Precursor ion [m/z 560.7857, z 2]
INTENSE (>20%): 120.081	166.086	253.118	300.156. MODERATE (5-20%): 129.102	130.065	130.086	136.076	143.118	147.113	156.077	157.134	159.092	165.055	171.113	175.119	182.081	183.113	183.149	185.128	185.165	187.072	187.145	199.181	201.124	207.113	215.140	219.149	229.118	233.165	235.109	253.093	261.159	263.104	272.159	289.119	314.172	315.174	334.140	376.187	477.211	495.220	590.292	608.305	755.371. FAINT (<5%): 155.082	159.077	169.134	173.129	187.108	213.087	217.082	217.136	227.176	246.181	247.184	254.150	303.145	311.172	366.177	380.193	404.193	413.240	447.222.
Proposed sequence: EIHDLFLSF (0.99)
Mods: none; Chemical formula: C54H77N11O15; Theoretical neutral mass: 1119.5601 Da; Mass error: -2.9 ppm; Explained intensity: 38%; Bond coverage: 6 of 8; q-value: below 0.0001; Protein match: AarF domain-containing protein kinase 1 (Adck1, Q9D0L4); Residues: 141-149; Protein's organism: Mus musculus; Specificity: one end was not made by the enzyme
Identified fragments: 120.081 imm F | 166.086 y1 | 215.140 a2 | 235.109 y2-H2O | 253.118 y2 | 366.177 int IHD | 376.187 int DLF | 380.193 b3 | 477.211 b4-H2O | 495.220 b4 | 590.292 b5-H2O | 608.305 b5 | 755.371 b6

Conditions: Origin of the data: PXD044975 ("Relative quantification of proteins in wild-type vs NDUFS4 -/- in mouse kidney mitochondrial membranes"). This one is from Mus musculus. Sample conditions: material: kidney mitochondrial membranes; genotype: wild type; health: healthy; time: age 4-5 weeks. The digestion used trypsin. The instrument in this experiment was Q Exactive HF; ions were fragmented by HCD.